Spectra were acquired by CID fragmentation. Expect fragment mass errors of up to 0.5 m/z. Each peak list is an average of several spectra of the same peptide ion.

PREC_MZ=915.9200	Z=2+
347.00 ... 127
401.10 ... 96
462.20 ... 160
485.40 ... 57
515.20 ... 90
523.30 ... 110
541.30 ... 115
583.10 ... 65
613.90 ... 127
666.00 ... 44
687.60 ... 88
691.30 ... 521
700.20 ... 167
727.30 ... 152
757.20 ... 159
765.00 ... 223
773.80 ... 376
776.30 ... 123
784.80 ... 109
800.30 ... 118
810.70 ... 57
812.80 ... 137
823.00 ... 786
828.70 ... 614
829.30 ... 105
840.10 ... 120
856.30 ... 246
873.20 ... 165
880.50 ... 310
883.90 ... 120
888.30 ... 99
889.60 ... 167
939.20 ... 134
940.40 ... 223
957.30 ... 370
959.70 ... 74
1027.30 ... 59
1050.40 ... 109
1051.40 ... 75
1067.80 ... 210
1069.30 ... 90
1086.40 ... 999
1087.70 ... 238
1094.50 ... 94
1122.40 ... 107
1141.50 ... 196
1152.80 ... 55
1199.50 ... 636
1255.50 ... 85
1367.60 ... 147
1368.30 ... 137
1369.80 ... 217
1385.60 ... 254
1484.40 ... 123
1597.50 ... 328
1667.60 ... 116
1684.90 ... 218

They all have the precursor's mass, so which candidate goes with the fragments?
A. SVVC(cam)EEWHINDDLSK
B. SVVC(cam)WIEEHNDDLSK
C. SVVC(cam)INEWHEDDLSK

Answer B: SVVC(cam)WIEEHNDDLSK.

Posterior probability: 0.99
Ions assigned: y3 347.00, y4 462.20, y6 691.30, y7 828.70, y8 957.30, y9 1086.40, y10 1199.50, y11 1385.60, y12++ 773.80, y13++ 823.00, b12 1484.40, b13 1597.50, b14 1684.90, y8-NH3 940.40, y11-H2O 1367.60, b6-H2O 727.30, b7-H2O 856.30, b9-H2O 1122.40, b14-NH3 1667.60